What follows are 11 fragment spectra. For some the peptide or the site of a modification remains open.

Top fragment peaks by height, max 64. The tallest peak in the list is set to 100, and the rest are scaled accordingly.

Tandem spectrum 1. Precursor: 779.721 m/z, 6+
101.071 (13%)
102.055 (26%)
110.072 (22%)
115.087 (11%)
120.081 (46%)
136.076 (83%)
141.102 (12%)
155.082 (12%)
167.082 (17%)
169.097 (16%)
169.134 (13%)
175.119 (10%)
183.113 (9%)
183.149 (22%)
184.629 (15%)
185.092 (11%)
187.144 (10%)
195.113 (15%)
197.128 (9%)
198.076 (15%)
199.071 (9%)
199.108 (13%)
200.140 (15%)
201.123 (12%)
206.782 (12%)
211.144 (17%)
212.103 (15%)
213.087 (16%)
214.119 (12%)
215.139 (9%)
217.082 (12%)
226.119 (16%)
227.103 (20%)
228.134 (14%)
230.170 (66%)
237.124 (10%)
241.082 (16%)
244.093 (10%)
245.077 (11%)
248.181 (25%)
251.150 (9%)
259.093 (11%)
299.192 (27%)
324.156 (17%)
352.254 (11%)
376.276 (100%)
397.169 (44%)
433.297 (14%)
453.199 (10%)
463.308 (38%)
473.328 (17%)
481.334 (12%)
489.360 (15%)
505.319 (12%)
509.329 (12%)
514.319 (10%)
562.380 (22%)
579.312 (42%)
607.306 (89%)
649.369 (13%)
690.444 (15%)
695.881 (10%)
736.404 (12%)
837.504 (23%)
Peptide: not identified

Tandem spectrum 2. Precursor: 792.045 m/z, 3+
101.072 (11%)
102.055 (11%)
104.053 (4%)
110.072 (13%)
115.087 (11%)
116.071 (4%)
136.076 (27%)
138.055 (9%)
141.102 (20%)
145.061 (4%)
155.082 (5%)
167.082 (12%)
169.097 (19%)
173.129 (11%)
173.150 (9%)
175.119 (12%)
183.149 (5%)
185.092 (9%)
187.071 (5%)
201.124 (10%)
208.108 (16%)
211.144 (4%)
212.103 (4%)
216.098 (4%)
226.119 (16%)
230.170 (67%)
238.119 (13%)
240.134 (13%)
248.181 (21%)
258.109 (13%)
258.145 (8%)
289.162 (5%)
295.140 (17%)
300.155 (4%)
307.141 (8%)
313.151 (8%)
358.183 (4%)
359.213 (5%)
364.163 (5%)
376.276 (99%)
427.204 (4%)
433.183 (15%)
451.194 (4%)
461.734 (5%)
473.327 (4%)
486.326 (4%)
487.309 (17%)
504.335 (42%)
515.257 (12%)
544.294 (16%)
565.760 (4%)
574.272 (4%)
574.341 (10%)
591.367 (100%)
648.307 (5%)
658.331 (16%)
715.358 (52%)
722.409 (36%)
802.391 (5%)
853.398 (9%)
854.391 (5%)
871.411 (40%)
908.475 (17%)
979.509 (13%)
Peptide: not identified

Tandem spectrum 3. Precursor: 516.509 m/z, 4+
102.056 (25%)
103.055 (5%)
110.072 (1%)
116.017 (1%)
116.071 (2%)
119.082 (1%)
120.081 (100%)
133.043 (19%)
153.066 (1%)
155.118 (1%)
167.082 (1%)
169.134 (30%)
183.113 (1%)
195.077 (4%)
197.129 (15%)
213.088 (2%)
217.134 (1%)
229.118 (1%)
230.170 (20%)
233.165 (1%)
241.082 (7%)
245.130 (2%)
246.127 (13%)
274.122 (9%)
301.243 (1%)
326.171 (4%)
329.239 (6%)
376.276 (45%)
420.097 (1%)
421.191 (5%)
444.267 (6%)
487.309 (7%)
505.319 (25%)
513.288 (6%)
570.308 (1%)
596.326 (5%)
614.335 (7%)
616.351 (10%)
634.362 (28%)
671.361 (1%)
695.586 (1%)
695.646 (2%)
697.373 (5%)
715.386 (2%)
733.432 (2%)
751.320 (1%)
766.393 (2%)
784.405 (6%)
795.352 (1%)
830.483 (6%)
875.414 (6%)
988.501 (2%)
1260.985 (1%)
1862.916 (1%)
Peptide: [TMT6plex]-VDS[Phospho]TTC[Carbamidomethyl]LFPVEEK[TMT6plex]
ID confidence: high, 90%
Next best: [TMT6plex]-VDST[Phospho]TC[Carbamidomethyl]LFPVEEK[TMT6plex] [very low, 5%]
Same sequence; the site is what is uncertain.
Elemental formula: C82[13C]8H146N17[15N]2O31PS; Protein: Glutamine--fructose-6-phosphate aminotransferase [isomerizing] 1 (GFPT1, Q06210); Order not shown by the fragments: S3-F8
Assignments (best match):
376.276,y1
505.319,y2
634.362,y3
733.432,y4
830.483,y5
329.239,b1
444.267,b2
487.309,y2-H2O
616.351,y3-H2O
513.288,b3-H3PO4
614.335,b4-H3PO4
715.386,b5-H3PO4
795.352,b5-H2O
875.414,b6-H3PO4
988.501,b7-H3PO4
301.243,a1
169.134,internal PV-CO
197.129,internal PV
217.134,internal FP-CO
229.118,internal VE
245.130,internal FP
246.127,internal C[Carbamidomethyl]L-CO
274.122,internal C[Carbamidomethyl]L
326.171,internal PVE
421.191,internal C[Carbamidomethyl]LF
102.056,imm E
120.081,imm F
133.043,imm C(cam)
230.170,cleaved tag

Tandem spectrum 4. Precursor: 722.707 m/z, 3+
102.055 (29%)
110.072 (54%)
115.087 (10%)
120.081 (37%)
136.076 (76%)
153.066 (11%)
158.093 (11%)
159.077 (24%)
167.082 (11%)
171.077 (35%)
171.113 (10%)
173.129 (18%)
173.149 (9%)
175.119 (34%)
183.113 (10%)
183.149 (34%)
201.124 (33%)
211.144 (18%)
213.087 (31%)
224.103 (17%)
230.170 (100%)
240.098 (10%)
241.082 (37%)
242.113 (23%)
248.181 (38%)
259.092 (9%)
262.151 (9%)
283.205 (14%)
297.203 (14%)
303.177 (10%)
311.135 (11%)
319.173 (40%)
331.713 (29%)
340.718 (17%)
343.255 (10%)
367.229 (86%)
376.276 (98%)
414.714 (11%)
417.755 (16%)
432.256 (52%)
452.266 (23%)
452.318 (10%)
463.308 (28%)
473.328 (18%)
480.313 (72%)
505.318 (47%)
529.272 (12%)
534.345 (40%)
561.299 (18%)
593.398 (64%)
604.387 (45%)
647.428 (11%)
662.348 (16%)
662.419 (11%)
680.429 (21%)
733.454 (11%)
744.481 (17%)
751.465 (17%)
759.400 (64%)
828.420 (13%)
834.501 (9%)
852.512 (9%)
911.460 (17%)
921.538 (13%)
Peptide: [TMT6plex]-HIISATSLSTS[Phospho]PTELGSR
ID confidence: high, 90%
Elemental formula: C86[13C]4H154N24[15N]O34P; Protein: Protein PRRC2B (PRRC2B, Q5JSZ5); Order not shown by the fragments: S7-S11
Assignments:
175.119,y1
262.151,y2
319.173,y3
432.256,y4
561.299,y5
662.348,y6
759.400,y7
367.229,b1
480.313,b2
593.398,b3
297.203,b3²⁺
680.429,b4
340.718,b4²⁺
751.465,b5
852.512,b6
158.093,y1-NH3
828.420,y8-H3PO4
414.714,y8-H3PO4²⁺
662.419,b4-H2O
331.713,b4-H2O²⁺
733.454,b5-H2O
834.501,b6-H2O
417.755,b6-H2O²⁺
921.538,b7-H2O
452.318,a2
159.077,internal SA
171.113,internal LG
173.129,internal IS-CO
183.113,internal IS-H2O
201.124,internal IS
102.055,imm E
110.072,imm H
230.170,cleaved tag

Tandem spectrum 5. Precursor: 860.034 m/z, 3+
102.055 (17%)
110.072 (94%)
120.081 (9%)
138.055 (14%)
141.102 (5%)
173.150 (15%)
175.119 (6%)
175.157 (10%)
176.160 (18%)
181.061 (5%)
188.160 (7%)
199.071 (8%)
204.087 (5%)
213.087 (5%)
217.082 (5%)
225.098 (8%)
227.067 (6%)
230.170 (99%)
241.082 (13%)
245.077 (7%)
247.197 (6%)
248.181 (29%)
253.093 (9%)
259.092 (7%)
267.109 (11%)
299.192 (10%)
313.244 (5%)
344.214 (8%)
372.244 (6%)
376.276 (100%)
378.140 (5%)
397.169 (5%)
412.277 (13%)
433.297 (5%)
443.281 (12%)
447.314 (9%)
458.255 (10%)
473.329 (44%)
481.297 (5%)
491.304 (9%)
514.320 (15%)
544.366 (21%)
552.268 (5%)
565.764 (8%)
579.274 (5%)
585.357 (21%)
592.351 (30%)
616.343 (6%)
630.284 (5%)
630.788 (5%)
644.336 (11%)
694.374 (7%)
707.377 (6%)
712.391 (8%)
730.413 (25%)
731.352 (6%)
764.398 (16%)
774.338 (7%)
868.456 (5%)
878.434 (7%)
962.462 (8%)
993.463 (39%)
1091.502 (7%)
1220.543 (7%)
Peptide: [TMT6plex]-NNWSFDHEEES[Phospho]EGDTDK[TMT6plex] with an M+1 precursor
ID confidence: very high, 99%
Elemental formula: C100[13C]8H156N25[15N]2O44P; Protein: Sentrin-specific protease 6 (SENP6, Q9GZR1); Order not shown by the fragments: S4-F5, E9-E12
Assignments:
376.276,y1
491.304,y2
592.351,y3
707.377,y4
764.398,y5
344.214,b1
458.255,b2
644.336,b3
878.434,b5
993.463,b6
565.764,b7²⁺
630.284,b8²⁺
962.462,y7-H3PO4
1091.502,y8-H3PO4
1220.543,y9-H3PO4
616.343,a3
199.071,internal DT-H2O
217.082,internal DT
225.098,internal DH-CO
241.082,internal EE-H2O
253.093,internal DH
259.092,internal EE
267.109,internal HE
102.055,imm E
110.072,imm H
120.081,imm F
230.170,cleaved tag
630.788,b8²⁺ isotope

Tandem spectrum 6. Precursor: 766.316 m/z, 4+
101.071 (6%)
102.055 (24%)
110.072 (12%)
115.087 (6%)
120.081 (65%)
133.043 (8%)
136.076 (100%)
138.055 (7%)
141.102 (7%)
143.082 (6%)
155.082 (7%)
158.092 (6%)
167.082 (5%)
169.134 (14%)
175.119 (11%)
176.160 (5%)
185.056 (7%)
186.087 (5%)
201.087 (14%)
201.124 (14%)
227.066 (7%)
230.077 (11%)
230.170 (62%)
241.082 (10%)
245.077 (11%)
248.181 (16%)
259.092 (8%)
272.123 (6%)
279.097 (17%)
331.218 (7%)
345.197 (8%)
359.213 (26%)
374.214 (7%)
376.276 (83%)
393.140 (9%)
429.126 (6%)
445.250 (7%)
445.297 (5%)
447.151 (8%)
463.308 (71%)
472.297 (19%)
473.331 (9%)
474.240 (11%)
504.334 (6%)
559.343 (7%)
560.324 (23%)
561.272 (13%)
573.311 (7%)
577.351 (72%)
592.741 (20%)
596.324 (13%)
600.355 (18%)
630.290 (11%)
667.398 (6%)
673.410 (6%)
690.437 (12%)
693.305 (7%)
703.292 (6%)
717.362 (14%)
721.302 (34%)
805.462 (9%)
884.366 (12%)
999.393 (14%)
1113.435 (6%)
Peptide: [TMT6plex]-DESC[Carbamidomethyl]YDNAEAAFS[Phospho]DDEEDLNSK[TMT6plex]
ID confidence: very high, 99%
Elemental formula: C117[13C]8H187N28[15N]2O55PS; Protein: Integrator complex subunit 3 (INTS3, Q68E01); Order not shown by the fragments: A8-E17
Assignments:
376.276,y1
463.308,y2
577.351,y3
690.437,y4
805.462,y5
345.197,b1
474.240,b2
561.272,b3
721.302,b4
884.366,b5
999.393,b6
1113.435,b7
445.297,y2-H2O
559.343,y3-H2O
560.324,y3-NH3
673.410,y4-NH3
703.292,b4-H2O
693.305,a4
115.087,internal AA-CO
143.082,internal AA
158.092,internal NA-CO
186.087,internal NA
201.087,internal AE
227.066,internal DE-H2O
230.077,internal DN
241.082,internal EE-H2O
245.077,internal DE
259.092,internal EE
272.123,internal AEA
279.097,internal YD
393.140,internal YDN
102.055,imm E
120.081,imm F
133.043,imm C(cam)
136.076,imm Y
230.170,cleaved tag

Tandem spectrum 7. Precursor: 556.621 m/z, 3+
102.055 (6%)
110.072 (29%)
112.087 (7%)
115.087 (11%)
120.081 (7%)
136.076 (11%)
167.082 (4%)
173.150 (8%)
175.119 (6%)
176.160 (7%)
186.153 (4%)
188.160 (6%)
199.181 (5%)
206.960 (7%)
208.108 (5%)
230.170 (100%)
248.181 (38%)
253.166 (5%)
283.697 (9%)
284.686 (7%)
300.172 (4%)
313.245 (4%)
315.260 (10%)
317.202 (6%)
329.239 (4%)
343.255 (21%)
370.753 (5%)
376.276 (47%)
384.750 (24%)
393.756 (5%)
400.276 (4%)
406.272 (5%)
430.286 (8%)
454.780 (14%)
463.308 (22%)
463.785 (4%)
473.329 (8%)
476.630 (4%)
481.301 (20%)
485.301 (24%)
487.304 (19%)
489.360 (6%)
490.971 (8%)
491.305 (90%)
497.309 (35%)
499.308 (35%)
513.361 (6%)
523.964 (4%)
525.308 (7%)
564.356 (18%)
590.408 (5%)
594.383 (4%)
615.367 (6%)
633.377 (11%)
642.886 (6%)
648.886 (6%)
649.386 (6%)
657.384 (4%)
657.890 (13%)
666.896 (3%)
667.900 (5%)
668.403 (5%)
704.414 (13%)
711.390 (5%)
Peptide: [TMT6plex]-LSS[Phospho]LRAS[Phospho]TSK[TMT6plex]
ID confidence: high, 90%
Next best: [TMT6plex]-LSS[Phospho]LRAST[Phospho]SK[TMT6plex] [very low, 5%]
Same sequence; the site is what is uncertain.
Elemental formula: C59[13C]8H122N16[15N]2O26P2; Protein: Small ribosomal subunit protein eS6 (RPS6, P62753); Order not shown by the fragments: S3-S7
Assignments (best match):
376.276,y1
463.308,y2
564.356,y3
343.255,b1
430.286,b2
633.377,y4-H3PO4
704.414,y5-H3PO4
487.304,y7-H3PO4²⁺
499.308,b3-H3PO4
384.750,b5-H3PO4²⁺
315.260,a1
523.964,precursor-H3PO4³⁺
112.087,imm R-NH3
230.170,cleaved tag

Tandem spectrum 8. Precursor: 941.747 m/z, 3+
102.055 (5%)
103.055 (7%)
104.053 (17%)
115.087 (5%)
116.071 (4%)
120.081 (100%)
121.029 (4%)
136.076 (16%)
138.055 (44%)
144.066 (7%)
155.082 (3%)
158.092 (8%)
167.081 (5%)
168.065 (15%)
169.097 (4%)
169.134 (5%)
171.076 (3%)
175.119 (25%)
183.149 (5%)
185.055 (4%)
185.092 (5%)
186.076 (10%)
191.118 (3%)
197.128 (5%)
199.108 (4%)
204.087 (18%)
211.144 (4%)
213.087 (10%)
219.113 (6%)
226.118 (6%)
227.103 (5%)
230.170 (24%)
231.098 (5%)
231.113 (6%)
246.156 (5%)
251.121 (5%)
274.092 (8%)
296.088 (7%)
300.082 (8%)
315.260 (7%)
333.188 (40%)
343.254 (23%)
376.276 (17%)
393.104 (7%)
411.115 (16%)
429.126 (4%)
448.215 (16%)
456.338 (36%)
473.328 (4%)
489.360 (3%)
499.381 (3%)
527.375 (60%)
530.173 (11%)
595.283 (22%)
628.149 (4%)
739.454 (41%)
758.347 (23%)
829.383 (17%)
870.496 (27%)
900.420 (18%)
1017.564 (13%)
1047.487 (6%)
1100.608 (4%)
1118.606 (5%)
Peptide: [TMT6plex]-LLAPDMFTES[Phospho]DDMFAAYFDSAR with an M+1 precursor
ID confidence: high, 95%
Elemental formula: C120[13C]4H182N26[15N]O42PS2; Protein: Serine/threonine-protein kinase PRP4 homolog (PRP4K, Q13523); Order not shown by the fragments: P4-D5, E9-M13
Assignments:
175.119,y1
246.156,y2
333.188,y3
448.215,y4
595.283,y5
758.347,y6
829.383,y7
900.420,y8
1047.487,y9
343.254,b1
456.338,b2
527.375,b3
739.454,b5
870.496,b6
1017.564,b7
1118.606,b8
158.092,y1-NH3
1100.608,b8-H2O
315.260,a1
499.381,a3
169.097,internal AP
185.092,internal PD-CO
191.118,internal FA-CO
213.087,internal PD
219.113,internal FA
231.098,internal TE
102.055,imm E
104.053,imm M
120.081,imm F
136.076,imm Y
230.170,cleaved tag

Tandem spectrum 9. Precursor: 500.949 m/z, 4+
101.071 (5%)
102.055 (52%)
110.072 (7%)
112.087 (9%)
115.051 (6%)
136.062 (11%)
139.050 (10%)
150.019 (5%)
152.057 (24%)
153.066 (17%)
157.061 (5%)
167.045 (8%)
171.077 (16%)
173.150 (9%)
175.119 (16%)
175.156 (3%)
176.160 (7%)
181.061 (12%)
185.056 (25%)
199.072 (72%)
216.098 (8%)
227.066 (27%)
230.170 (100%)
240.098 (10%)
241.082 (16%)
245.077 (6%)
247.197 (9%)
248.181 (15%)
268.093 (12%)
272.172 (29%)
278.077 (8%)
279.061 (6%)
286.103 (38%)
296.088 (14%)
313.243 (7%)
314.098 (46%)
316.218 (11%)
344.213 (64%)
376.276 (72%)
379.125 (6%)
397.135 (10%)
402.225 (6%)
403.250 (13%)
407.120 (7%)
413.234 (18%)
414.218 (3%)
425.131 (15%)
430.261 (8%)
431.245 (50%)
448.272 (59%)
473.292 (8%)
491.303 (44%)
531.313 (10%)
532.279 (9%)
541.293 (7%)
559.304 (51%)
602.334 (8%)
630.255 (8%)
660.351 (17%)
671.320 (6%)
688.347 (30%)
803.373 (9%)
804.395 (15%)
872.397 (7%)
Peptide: [TMT6plex]-NSQEDS[Phospho]EDS[Phospho]EDK[TMT6plex]
ID confidence: very high, 99%
Elemental formula: C67[13C]8H121N17[15N]2O40P2; Protein: Nuclear ubiquitous casein and cyclin-dependent kinase substrate 1 (NUCKS1, Q9H1E3); Order not shown by the fragments: S6-E10
Assignments:
376.276,y1
491.303,y2
344.213,b1
431.245,b2
559.304,b3
688.347,b4
803.373,b5
473.292,y2-H2O
602.334,y3-H2O
804.395,y5-H3PO4
413.234,b2-H2O
414.218,b2-NH3
541.293,b3-H2O
671.320,b4-NH3
872.397,b6-H3PO4
316.218,a1
403.250,a2
531.313,a3
660.351,a4
101.071,imm Q
102.055,imm E
230.170,cleaved tag

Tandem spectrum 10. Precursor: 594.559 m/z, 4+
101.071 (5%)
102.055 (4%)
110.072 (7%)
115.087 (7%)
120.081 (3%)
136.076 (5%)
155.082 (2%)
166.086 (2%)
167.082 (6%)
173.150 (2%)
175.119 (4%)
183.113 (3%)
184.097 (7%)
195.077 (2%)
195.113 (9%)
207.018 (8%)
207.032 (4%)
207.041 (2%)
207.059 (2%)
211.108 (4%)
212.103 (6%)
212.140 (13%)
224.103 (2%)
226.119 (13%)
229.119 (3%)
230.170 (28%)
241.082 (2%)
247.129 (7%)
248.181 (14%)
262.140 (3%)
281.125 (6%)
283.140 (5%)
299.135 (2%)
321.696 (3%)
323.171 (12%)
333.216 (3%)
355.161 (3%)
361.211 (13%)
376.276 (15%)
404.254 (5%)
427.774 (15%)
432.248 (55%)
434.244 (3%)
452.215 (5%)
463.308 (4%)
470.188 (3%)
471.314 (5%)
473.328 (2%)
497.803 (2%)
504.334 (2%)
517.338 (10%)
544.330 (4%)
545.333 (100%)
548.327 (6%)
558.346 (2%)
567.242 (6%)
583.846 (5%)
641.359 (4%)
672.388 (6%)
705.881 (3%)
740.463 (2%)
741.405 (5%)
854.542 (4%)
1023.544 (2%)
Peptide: [TMT6plex]-MALPPQEDATAS[Phospho]PPRQK[TMT6plex]
ID confidence: high, 95%
Elemental formula: C94[13C]8H170N25[15N]2O33PS; Protein: Serine/arginine repetitive matrix protein 2 (SRRM2, Q9UQ35); Order not shown by the fragments: P4-S12, P13-R15
Assignments:
376.276,y1
504.334,y2
854.542,y5
427.774,y5²⁺
361.211,b1
432.248,b2
545.333,b3
740.463,y4-NH3
497.803,y7-H3PO4²⁺
548.327,y8-H3PO4²⁺
583.846,y9-H3PO4²⁺
641.359,y10-H3PO4²⁺
705.881,y11-H3PO4²⁺
333.216,a1
404.254,a2
517.338,a3
195.113,internal PP
226.119,internal PQ
323.171,internal PPQ
355.161,internal PQE
452.215,internal PPQE
470.188,internal PQED
567.242,internal PPQED
101.071,imm Q
102.055,imm E
230.170,cleaved tag

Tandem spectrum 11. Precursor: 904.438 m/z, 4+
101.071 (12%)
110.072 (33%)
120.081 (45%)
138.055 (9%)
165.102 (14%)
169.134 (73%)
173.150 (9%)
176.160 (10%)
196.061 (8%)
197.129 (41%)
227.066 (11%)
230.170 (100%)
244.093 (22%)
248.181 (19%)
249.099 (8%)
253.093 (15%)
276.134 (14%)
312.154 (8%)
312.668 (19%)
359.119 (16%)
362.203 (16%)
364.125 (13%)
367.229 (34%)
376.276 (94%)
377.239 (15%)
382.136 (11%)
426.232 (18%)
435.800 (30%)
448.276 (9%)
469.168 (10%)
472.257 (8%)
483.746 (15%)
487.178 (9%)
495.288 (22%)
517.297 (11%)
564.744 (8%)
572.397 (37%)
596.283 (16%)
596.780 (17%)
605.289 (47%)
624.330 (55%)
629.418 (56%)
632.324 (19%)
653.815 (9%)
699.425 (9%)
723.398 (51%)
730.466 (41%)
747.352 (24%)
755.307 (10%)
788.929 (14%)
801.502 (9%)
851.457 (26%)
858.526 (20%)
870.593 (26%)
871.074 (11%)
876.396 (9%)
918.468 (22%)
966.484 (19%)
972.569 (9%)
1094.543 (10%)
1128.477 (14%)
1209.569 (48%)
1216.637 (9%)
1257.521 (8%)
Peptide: none found

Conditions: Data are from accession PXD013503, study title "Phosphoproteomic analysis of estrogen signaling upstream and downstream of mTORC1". The origin of the sample is Homo sapiens. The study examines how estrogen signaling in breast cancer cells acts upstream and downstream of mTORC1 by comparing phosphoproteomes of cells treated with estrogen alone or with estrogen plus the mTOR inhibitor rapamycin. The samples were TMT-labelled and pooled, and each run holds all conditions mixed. Data were collected on Q Exactive.